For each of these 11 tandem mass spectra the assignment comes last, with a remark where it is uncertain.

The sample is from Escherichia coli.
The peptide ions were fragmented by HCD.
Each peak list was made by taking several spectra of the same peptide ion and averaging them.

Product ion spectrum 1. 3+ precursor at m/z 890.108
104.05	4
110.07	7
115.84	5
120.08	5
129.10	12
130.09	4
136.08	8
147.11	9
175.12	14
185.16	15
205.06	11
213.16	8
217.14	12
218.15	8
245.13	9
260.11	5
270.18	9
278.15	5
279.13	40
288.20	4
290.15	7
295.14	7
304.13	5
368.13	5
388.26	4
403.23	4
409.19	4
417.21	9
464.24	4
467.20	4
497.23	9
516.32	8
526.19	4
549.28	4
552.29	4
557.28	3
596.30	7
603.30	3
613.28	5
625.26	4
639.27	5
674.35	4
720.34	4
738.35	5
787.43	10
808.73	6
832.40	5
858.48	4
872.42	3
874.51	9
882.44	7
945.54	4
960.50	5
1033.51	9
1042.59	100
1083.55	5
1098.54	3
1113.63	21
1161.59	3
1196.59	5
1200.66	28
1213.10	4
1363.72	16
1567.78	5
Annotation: Imm-M = 104.05, Imm-H = 110.07, Imm-F = 120.08, y1-H2O = 129.10, y1-NH3 = 130.09, y1 = 147.11, a2 = 217.14, y2 = 218.15, b2 = 245.13, y4 = 388.26, y10++ = 549.28, b5 = 603.30, y21+++ = 808.73, y8 = 832.40, y9 = 960.50, y18++ = 1033.51, b10 = 1196.59
Best candidate: MIMQVHDELVFEVHKDDVDAVAK
Probability: 0.90
Modified residues: none
Species: Escherichia coli

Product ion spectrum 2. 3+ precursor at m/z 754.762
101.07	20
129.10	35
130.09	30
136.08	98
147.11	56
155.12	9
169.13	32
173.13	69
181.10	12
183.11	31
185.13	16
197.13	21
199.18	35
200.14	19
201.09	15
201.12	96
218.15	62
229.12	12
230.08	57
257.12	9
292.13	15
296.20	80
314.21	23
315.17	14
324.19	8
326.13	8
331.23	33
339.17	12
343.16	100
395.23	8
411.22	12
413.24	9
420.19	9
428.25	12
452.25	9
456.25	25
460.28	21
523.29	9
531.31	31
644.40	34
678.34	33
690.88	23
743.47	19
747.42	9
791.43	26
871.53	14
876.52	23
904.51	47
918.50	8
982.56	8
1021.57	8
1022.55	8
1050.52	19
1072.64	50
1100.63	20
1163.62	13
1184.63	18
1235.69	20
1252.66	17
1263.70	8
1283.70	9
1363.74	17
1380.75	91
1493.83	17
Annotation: Imm-Q = 101.07, y1-H2O = 129.10, y1-NH3 = 130.09, Imm-Y = 136.08, y1 = 147.11, int PV-CO = 169.13, a2 = 173.13, b2-H2O = 183.11, int LA = 185.13, int PV = 197.13, y2-H2O = 200.14, int AE = 201.09, b2 = 201.12, y2 = 218.15, int QQ = 257.12, int YQ = 292.13, b3-H2O = 296.20, b3 = 314.21, y3 = 331.23, int VLAE = 413.24, int YQQ = 420.19, int SLLN = 428.25, y4 = 460.28, y5 = 531.31, y6 = 644.40, b6 = 678.34, y7 = 743.47, b7 = 791.43, y8 = 871.53, a8 = 876.52, b8 = 904.51, y16++ = 918.50, y9-NH3 = 982.56, a10 = 1072.64, b10 = 1100.63, a11 = 1235.69, b11 = 1263.70
Best candidate: LSLLNDILPVYQQVLAELAK with a sodium ion in place of a proton (+21.982 Da) (unlocalised)
Probability: 0.99
Species: Escherichia coli

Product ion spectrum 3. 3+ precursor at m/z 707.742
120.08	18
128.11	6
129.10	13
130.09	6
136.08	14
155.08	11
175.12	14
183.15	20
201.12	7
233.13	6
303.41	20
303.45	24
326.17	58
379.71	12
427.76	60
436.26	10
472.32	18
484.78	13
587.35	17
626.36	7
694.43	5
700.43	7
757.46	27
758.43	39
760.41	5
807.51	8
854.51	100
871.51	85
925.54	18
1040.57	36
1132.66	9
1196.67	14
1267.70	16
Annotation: int PG = 155.08, y1 = 175.12, a2 = 233.13, int PID = 326.17, b6++ = 379.71, y8++ = 427.76, b7++ = 436.26, y4 = 472.32, b8++ = 484.78, y5 = 587.35, b6-CH4SO = 694.43, y6 = 700.43, y7 = 757.46, b6 = 758.43, b7-CH4SO = 807.51, y8 = 854.51, b7 = 871.51, y9 = 925.54, y10 = 1040.57, b10-CH4SO = 1132.66, b10 = 1196.67, b11 = 1267.70
Best candidate: M(ox)LIRVEIPIDAPGIDALLR
Probability: 0.99
Modified residues: oxidation on M1
Species: Escherichia coli

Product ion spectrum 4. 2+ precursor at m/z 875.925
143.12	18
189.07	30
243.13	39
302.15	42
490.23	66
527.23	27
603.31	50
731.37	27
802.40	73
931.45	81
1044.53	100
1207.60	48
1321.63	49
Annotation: b2 = 189.07, int LQ(deam) = 243.13, b3 = 302.15, y4 = 490.23, b5-NH3 = 527.23, y5 = 603.31, y6 = 731.37, y7 = 802.40, y8 = 931.45, y9 = 1044.53, y10 = 1207.60, y11 = 1321.63
Best candidate: MGLQNYLQ(deam)AQIREEG
Probability: 0.98
Modified residues: deamidation on Q8
Species: Escherichia coli

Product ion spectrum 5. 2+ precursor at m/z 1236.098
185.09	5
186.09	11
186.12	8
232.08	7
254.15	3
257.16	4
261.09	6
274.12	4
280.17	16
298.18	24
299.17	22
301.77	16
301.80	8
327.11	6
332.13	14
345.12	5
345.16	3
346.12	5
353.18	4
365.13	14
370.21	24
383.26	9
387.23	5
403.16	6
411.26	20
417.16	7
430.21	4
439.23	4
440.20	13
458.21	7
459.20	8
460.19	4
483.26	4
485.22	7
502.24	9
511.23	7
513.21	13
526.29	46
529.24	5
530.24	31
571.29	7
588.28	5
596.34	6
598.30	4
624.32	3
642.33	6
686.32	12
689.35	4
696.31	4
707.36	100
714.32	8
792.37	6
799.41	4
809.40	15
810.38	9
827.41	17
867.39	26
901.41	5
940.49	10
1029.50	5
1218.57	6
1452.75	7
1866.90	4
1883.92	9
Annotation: b2 = 261.09, b3 = 332.13, y2 = 365.13, b4 = 403.16, b5 = 460.19, b6 = 588.28, b9 = 901.41, b10 = 1029.50, b14 = 1452.75, y16 = 1883.92
Best candidate: MEAAGKPTN(deam)KPNLVC(cam)GPVQIC(cam)W
Probability: 0.90
Modified residues: deamidation on N9, carbamidomethylation on C15 and carbamidomethylation on C21

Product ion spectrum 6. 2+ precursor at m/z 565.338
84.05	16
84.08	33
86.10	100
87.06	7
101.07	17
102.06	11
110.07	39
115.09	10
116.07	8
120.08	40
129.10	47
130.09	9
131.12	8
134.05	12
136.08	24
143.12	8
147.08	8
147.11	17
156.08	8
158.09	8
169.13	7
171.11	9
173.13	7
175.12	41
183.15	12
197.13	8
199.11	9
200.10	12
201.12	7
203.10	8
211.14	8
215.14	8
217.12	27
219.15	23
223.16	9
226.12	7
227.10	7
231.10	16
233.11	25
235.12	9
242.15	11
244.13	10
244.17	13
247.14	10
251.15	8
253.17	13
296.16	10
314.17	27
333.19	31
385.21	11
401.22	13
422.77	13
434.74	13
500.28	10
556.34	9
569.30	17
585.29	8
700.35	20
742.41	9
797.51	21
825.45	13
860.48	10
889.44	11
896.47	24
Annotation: Imm-L/I = 86.10, y1-NH3 = 158.09, y1 = 175.12, b2-NH3 = 253.17, int VVD = 314.17, y3 = 333.19, y9-NH3++ = 500.28, precursor-H2O++ = 556.34, b7 = 797.51, y8 = 860.48
Best candidate: LRLTVVDSAR
Probability: 0.90
Modified residues: none

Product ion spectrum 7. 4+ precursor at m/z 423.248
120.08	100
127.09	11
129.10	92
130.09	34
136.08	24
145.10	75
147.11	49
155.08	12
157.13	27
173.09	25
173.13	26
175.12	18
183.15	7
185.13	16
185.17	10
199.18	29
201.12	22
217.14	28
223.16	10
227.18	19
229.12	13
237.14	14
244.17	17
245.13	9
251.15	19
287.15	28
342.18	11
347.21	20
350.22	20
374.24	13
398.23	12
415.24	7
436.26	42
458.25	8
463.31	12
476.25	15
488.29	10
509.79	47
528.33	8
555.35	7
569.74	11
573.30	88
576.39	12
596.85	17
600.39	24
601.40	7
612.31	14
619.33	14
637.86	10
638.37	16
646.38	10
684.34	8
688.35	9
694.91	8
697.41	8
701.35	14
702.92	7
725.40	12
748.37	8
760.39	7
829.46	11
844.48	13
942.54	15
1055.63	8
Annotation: Imm-F = 120.08, y1-H2O = 129.10, y1-NH3 = 130.09, y1 = 147.11, b3-NH3 = 342.18, y8++ = 436.26, y9++ = 509.79, b5-H2O = 555.35
Best candidate: MKVLTVFGTRPEAIK
Probability: 0.60

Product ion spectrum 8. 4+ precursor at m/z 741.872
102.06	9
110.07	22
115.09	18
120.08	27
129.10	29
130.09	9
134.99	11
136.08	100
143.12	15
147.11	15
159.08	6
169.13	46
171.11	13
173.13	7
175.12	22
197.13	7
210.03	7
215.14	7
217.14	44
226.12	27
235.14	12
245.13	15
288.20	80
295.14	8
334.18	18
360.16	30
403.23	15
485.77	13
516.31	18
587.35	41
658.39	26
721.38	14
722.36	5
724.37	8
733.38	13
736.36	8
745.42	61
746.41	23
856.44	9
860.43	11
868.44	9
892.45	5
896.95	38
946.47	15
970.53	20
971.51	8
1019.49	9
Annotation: Imm-E = 102.06, Imm-Y = 136.08, int SA = 159.08, y1 = 175.12, a2 = 217.14, int PQ = 226.12, b2 = 245.13, y2 = 288.20, b3 = 360.16, y3 = 403.23, y9++ = 485.77, y4 = 516.31, y5 = 587.35, y6 = 658.39, y7 = 745.42, y7 isotope = 746.41, y9 = 970.53, y9 isotope = 971.51
Best candidate: LMDLSIN(deam)KN(deam)WIDKEEYPQSAAIDLR
Probability: 0.90
Modified residues: deamidation on N7 and deamidation on N9

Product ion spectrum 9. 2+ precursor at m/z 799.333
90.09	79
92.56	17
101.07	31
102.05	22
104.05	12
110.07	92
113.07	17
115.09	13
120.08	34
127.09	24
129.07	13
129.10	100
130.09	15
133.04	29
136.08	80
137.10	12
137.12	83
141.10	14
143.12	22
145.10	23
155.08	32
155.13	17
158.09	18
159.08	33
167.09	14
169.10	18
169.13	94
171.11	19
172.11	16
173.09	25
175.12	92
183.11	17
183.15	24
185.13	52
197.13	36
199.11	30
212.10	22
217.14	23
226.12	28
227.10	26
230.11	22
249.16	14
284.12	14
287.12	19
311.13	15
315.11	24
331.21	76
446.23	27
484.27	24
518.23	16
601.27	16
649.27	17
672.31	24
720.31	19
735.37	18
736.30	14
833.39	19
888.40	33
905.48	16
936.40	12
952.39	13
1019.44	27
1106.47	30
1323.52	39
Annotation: Imm-M = 104.05, Imm-C(cam) = 133.04, y1-NH3 = 158.09, y1 = 175.12, a2 = 183.15, y4 = 518.23, y5 = 649.27, y6 = 720.31, y7 = 833.39, y8 = 936.40, y9-CH4SO = 1019.44, y10-CH4SO = 1106.47, y12-CH4SO = 1323.52
Best candidate: LPGC(cam)SM(ox)CLAMNNDR
Probability: 0.90
Modified residues: carbamidomethylation on C4 and oxidation on M6
Species: Escherichia coli

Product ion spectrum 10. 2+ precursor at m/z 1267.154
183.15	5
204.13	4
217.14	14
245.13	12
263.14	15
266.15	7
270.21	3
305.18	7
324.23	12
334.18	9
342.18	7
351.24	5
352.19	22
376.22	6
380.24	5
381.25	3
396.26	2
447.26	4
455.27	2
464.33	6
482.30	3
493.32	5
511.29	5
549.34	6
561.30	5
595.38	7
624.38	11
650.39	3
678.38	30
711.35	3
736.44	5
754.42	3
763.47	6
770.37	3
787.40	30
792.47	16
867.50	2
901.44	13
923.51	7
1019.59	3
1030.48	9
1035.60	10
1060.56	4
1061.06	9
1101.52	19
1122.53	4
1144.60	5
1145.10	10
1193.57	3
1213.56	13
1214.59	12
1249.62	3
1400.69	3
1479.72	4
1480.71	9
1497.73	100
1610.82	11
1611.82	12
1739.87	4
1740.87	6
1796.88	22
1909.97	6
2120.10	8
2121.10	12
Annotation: y2 = 204.13, a2 = 217.14, b2 = 245.13, int PAP = 266.15, y3 = 305.18, int PLL = 324.23, b3 = 342.18, y4 = 376.22, int PLLG = 381.25, y5 = 447.26, int PAPLLG = 549.34, y6 = 561.30, b7 = 736.44, y8-NH3 = 770.37, y8 = 787.40, b10 = 1035.60, y20++ = 1061.06, y22++ = 1145.10, y14-H2O = 1480.71, y15 = 1611.82, y16 = 1740.87, y20 = 2121.10
Best candidate: MIPAPLLGEIPWLAEN(deam)PENAATGK
Probability: 0.99
Modified residues: deamidation on N16
Species: Escherichia coli

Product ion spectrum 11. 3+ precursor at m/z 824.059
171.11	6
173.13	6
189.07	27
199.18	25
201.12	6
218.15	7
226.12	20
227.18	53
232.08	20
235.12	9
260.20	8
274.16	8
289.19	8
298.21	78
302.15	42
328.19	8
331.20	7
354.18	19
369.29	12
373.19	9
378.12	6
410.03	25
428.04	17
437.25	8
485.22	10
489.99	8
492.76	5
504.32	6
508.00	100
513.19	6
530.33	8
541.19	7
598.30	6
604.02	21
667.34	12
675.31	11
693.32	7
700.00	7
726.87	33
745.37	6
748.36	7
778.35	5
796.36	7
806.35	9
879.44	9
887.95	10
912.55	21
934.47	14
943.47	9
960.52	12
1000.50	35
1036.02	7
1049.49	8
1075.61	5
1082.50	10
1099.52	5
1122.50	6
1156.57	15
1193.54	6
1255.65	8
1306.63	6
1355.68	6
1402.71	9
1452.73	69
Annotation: b2 = 189.07, y2-NH3 = 201.12, y2 = 218.15, a3 = 274.16, y3 = 289.19, b3 = 302.15, int PQQ = 354.18, b4 = 373.19, int PQQM = 485.22, y9-H3PO4++ = 492.76, y5 = 530.33, b6 = 598.30, int PQQMLF = 745.37, y16-H3PO4++ = 887.95, y18-H3PO4++ = 1000.50, y19-H3PO4++ = 1036.02, y18++ = 1049.49, y9 = 1082.50, y11-H3PO4 = 1156.57, y13-H3PO4 = 1402.71
Best candidate: MGIAPQQMLFVGDS(ph)RNDIQAAK
Probability: 0.90
Modified residues: phosphorylation on S14
Species: Escherichia coli